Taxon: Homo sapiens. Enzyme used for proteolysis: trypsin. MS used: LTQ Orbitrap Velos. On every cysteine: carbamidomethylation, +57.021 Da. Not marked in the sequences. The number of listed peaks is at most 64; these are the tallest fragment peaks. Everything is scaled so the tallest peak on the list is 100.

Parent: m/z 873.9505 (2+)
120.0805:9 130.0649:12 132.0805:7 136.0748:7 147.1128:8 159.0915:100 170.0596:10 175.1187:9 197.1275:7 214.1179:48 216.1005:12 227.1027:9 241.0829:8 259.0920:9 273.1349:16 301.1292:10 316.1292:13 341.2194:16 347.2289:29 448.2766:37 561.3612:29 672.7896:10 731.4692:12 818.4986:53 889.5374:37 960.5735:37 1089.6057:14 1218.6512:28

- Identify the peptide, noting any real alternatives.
  * VNWEEEAASGLLTSLK (99%)

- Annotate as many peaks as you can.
  147.1128 is y1 | 159.0915 is imm. W | 214.1179 is b2 | 241.0829 is EE-18 internal | 259.0920 is EE internal | 273.1349 is NW-28 internal | 301.1292 is NW internal | 316.1292 is WE internal | 347.2289 is y3 | 448.2766 is y4 | 561.3612 is y5 | 731.4692 is y7 | 818.4986 is y8 | 889.5374 is y9 | 960.5735 is y10 | 1089.6057 is y11 | 1218.6512 is y12